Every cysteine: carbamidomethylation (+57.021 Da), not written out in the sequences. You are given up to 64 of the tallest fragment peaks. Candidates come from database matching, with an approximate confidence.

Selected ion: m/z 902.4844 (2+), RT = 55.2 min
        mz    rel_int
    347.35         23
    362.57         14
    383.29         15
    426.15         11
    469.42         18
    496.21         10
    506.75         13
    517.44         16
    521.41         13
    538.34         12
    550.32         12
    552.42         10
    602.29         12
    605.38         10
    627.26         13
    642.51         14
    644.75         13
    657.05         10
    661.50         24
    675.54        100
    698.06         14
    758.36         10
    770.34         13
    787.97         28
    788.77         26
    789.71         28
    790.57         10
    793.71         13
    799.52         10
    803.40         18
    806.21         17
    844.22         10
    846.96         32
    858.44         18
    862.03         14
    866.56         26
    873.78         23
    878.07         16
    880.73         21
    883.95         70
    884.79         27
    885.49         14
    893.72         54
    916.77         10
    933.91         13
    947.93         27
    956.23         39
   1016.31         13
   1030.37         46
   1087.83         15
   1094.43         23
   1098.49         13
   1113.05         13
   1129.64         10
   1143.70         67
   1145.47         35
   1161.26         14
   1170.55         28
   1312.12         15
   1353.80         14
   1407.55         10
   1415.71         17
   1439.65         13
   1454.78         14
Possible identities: {"ATM[+15.9949]NNILELLNTIAEK": "very likely, 90%"}
Mods: oxidation on M3
Formula: C77H134N20O27S
Explained intensity: 26%
Backbone bonds with an ion: 4 of 15
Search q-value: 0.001
Precursor neutral mass: 1802.954 Da
Order not fixed by the main ion series: A1-I6, E8-L10, N11-I13, A14-K16
Peak annotations:
| m/z | ion |
|---|---|
| 347.35 | y3 |
| 661.50 | b6 |
| 675.54 | y6 |
| 885.49 | b8-H2O |
| 893.72 | p-H2O²⁺ |
| 1030.37 | y9 |
| 1129.64 | b10 |
| 1143.70 | y10 |

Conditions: Organisms in this study: Acetobacterium wieringae and Anaerotignum neopropionicum DSM 3847. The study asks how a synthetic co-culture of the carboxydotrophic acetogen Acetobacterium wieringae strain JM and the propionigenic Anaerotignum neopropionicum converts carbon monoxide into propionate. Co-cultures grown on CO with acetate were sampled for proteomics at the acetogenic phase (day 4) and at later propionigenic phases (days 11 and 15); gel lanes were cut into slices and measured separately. Experimental condition: strain: Acetobacterium wieringae strain JM + Anaerotignum neopropionicum DSM 3847; material: cell pellet; treatment: carbon monoxide with 20 mM acetate; medium: basal medium with 1 mM formate, 0.1 g/L yeast extract, 20 mM acetate, CO/N2/CO2 (50:30:20) headspace; time: day 15; extract: SDS lysate, in-gel trypsin digest; fraction: gel slice 1. The digest was prepared with trypsin. How were the spectra acquired? On LTQ Orbitrap, using CID. The fragment scans are low resolution (about ±0.5 m/z).